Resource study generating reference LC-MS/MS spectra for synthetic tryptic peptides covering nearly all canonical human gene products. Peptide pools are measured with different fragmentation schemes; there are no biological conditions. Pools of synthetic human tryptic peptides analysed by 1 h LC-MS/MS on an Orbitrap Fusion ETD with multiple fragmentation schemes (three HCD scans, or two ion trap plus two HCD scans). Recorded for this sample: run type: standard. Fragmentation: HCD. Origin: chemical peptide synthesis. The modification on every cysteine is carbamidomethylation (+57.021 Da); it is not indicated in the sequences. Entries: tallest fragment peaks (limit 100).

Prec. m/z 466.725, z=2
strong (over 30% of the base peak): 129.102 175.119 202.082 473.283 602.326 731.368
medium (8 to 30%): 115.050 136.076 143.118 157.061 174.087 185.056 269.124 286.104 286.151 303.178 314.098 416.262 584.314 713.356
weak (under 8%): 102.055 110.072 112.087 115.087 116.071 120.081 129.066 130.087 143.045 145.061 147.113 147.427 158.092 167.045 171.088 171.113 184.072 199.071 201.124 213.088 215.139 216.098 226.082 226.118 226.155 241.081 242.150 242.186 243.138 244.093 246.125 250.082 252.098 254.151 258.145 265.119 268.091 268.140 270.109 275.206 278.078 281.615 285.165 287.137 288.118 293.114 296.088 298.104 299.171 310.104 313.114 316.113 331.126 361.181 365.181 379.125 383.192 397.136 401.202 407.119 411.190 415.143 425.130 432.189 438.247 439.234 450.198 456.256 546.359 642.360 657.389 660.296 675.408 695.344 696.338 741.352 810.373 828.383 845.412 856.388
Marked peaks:
175.12 → y1
303.18 → y2
416.26 → y3
473.28 → y4
602.33 → y5
731.37 → y6
845.41 → y7
202.08 → b2
331.13 → b3
158.09 → y1-NH3
285.17 → y2-H2O
286.15 → y2-NH3
456.26 → y4-NH3
584.31 → y5-H2O
713.36 → y6-H2O
828.38 → y7-NH3
184.07 → b2-H2O
185.06 → b2-NH3
313.11 → b3-H2O
314.10 → b3-NH3
174.09 → a2
143.12 → int(GI-CO)
171.11 → int(GI)
216.10 → int(NE-CO)
226.08 → int(NE-H2O)
242.15 → int(IQ)
244.09 → int(NE)
298.10 → int(EEG-H2O)
299.17 → int(GIQ)
316.11 → int(EEG)
102.06 → imm(E)
112.09 → imm(R-NH3)
Peptide call: SNEEGIQR [0.99]
Molecular formula: C36H61N13O16; Cleavages seen: 7 of 7; Residues the ladder does not order: none